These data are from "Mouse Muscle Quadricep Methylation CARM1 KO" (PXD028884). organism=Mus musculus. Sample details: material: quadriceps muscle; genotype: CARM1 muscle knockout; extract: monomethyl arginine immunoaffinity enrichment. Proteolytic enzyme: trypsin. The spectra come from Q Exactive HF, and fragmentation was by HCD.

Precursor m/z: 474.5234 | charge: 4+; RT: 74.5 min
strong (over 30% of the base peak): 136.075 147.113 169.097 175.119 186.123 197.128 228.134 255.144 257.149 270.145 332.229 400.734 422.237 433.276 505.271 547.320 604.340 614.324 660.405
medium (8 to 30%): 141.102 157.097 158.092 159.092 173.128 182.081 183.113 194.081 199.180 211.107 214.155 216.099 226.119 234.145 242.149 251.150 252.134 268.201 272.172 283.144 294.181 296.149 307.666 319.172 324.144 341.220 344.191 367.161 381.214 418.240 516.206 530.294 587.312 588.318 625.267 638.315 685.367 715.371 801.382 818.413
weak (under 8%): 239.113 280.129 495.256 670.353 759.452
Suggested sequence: VQLLHTQNTSLINTK[Carbamidomethyl]K, 35%
Peaks accounted for: y(4) = 547.32, y(2) = 332.23, b(2) = 228.13, y(5) = 660.41, y(3) = 433.28, y(1) = 147.11, b(2)-NH3 = 211.11, y(4)-NH3 = 530.29, y(4)³⁺ = 183.11, b(3) = 341.22